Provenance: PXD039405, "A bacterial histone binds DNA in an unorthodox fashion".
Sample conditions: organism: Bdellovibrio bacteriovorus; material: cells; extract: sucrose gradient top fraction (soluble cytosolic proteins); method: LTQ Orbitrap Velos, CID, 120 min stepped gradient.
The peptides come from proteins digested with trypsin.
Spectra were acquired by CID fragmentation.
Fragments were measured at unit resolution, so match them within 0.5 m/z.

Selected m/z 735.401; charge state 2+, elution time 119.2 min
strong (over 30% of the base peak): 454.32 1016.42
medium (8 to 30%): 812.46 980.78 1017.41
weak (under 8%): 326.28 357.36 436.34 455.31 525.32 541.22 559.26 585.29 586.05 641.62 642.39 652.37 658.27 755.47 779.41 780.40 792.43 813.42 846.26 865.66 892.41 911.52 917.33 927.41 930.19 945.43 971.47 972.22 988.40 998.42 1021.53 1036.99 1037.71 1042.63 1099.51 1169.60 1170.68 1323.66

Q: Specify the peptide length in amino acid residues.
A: 15 residues.

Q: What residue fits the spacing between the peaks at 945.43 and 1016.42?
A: The distance between the peaks is 70.99, which fits the residue mass of alanine (A), 71.04.

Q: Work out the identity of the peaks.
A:
357.36,y3
454.32,y4
525.32,y5
812.46,y8
911.52,y9
1099.51,y11
1170.68,y12
559.26,b6
658.27,b7
945.43,b10
1016.42,b11
1323.66,b14
436.34,y4-18
927.41,b10-18
998.42,b11-18
455.31,y4 isotope
813.42,y8 isotope
1017.41,b11 isotope

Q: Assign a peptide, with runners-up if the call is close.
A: GEIAGMVGMVAPPLK
ID confidence: 0.99
Could also be: n/a

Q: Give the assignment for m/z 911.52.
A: That peak, m/z 911.52, is y9: the last 9 residues (VGMVAPPLK), charge 1+.

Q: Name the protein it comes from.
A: Chemotaxis protein CheX (AZI86_14850, A0A150WJZ4, Bdellovibrio bacteriovorus), residues 53 to 67; the same sequence is also encoded elsewhere (other genes: 3).

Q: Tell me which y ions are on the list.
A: y3, y4, y5, y8, y9, y11 and y12.